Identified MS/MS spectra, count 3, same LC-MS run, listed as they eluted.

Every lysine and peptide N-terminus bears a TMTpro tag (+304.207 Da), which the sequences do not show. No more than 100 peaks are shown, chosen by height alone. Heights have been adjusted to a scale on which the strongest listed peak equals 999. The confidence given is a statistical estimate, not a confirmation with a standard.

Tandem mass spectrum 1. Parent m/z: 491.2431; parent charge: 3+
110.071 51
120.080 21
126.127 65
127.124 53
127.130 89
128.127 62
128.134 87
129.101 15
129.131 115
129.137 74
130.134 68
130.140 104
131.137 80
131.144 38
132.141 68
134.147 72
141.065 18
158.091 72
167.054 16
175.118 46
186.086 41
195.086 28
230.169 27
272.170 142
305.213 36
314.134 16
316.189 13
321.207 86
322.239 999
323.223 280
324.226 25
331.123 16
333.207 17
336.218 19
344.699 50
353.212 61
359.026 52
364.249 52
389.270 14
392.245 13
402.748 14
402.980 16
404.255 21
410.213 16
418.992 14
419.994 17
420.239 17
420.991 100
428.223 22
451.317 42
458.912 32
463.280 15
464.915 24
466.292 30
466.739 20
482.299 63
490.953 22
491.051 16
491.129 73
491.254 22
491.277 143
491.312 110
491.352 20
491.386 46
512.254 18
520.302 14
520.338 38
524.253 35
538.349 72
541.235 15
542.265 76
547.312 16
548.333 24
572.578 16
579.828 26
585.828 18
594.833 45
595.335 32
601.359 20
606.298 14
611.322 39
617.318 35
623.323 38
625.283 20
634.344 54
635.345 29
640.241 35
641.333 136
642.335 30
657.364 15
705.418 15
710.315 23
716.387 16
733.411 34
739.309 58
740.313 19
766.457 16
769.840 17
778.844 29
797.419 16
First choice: NASGVVNSS(+79.97)PR - fairly high, 85% or NASGVVNS(+79.97)SPR - very low, 10%
Same sequence; the site is what is uncertain.
Ions assigned (first sequence): 126.127 reporter; 127.124 reporter; 127.130 reporter; 128.127 reporter; 128.134 reporter; 129.131 reporter; 129.137 reporter; 130.134 reporter; 130.140 reporter; 131.137 reporter; 131.144 reporter; 132.141 reporter; 134.147 reporter; 158.091 y1-NH3; 175.118 y1; 272.170 y2; 305.213 intact tag; 428.223 y4-H3PO4; 542.265 y5-H3PO4; 617.318 b4-NH3; 634.344 b4; 635.345 b4 isotope; 640.241 y5; 641.333 y6-H3PO4; 642.335 y6-H3PO4 isotope; 705.418 a5; 716.387 b5-NH3; 733.411 b5; 739.309 y6; 740.313 y6 isotope; 797.419 y8-H3PO4

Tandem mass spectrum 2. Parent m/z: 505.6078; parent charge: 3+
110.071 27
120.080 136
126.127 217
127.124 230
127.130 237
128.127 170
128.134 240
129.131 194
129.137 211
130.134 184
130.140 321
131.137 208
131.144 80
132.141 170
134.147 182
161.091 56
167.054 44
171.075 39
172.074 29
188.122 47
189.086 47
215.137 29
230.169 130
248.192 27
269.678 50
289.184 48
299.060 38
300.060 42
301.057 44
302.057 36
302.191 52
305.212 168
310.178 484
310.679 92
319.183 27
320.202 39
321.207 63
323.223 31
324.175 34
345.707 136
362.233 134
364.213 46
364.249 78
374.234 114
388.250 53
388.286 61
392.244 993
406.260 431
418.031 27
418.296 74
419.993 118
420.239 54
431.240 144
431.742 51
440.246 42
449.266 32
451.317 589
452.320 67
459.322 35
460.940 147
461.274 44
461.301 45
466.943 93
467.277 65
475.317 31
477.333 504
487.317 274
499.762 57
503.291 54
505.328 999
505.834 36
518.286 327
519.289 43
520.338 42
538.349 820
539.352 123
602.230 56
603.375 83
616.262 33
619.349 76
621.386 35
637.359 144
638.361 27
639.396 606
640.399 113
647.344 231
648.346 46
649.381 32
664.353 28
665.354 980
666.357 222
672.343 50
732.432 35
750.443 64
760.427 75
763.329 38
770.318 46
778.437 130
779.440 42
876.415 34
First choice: GSS(+79.97)FLTSK - fairly high, 95%
Ions assigned: 120.080 imm F; 126.127 reporter; 127.124 reporter; 127.130 reporter; 128.127 reporter; 128.134 reporter; 129.131 reporter; 129.137 reporter; 130.134 reporter; 130.140 reporter; 131.137 reporter; 131.144 reporter; 132.141 reporter; 134.147 reporter; 269.678 y2++; 305.212 intact tag; 320.202 y3++; 362.233 b1; 449.266 b2; 451.317 y1; 452.320 y1 isotope; 518.286 b3-H3PO4; 519.289 b3-H3PO4 isotope; 520.338 y2-H2O; 538.349 y2; 539.352 y2 isotope; 616.262 b3; 621.386 y3-H2O; 639.396 y3; 640.399 y3 isotope; 665.354 b4-H3PO4; 666.357 b4-H3PO4 isotope; 763.329 b4; 778.437 b5-H3PO4; 779.440 b5-H3PO4 isotope; 876.415 b5

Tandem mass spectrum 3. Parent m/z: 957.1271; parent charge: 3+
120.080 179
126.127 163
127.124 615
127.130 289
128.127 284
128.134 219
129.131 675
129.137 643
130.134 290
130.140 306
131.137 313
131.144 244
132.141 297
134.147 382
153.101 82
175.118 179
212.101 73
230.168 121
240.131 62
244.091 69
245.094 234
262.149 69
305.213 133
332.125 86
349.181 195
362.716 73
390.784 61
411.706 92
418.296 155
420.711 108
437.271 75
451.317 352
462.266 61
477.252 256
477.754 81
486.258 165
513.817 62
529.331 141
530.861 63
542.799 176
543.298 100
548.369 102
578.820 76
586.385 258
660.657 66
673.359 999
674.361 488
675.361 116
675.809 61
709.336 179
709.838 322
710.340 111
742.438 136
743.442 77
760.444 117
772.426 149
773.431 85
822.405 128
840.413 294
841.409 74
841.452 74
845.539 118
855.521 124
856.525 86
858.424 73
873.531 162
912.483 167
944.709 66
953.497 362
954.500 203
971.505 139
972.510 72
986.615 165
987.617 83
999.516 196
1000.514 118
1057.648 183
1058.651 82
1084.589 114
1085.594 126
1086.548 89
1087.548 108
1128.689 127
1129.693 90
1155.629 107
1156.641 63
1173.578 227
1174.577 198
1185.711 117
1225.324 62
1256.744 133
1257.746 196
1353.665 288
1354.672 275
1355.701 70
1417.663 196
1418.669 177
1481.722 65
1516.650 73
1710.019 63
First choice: LS(+79.97)VSSLLAAGAPM(+15.99)SSSAS(+79.97)VPNLSSR - fairly high, 85% or LSVS(+79.97)SLLAAGAPM(+15.99)SSSAS(+79.97)VPNLSSR - very low, 15%
Same sequence; the site is what is uncertain.
Ions assigned (first sequence): 126.127 reporter; 127.124 reporter; 127.130 reporter; 128.127 reporter; 128.134 reporter; 129.131 reporter; 129.137 reporter; 130.134 reporter; 130.140 reporter; 131.137 reporter; 131.144 reporter; 132.141 reporter; 134.147 reporter; 175.118 y1; 212.101 int. PN; 245.094 int. PM(+15.99); 262.149 y2; 305.213 intact tag; 332.125 int. PM(+15.99)S; 349.181 y3; 418.296 b1; 462.266 y4; 586.385 b3-H3PO4; 673.359 y6; 674.361 y6 isotope; 675.361 y6 2nd isotope; 709.336 y14-H3PO4++; 760.444 b5-H3PO4; 772.426 y7; 773.431 y7 isotope; 840.413 b5-H2O; 841.452 y8-H3PO4; 858.424 b5; 873.531 b6-H3PO4; 912.483 y9-H3PO4; 953.497 b6-H2O; 954.500 b6-H2O isotope; 971.505 b6; 972.510 b6 isotope; 986.615 b7-H3PO4; 987.617 b7-H3PO4 isotope; 999.516 y10-H3PO4; 1000.514 y10-H3PO4 isotope; 1057.648 b8-H3PO4; 1058.651 b8-H3PO4 isotope; 1084.589 b7; 1085.594 b7 isotope; 1086.548 y11-H3PO4; 1087.548 y11-H3PO4 isotope; 1128.689 b9-H3PO4; 1129.693 b9-H3PO4 isotope; 1155.629 b8; 1156.641 b8 isotope; 1173.578 y12-H3PO4; 1174.577 y12-H3PO4 isotope; 1185.711 b10-H3PO4; 1256.744 b11-H3PO4; 1257.746 b11-H3PO4 isotope; 1417.663 y14-H3PO4; 1418.669 y14-H3PO4 isotope

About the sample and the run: The sample: fraction: 5. Digestion was done with trypsin. The fragments were produced by HCD.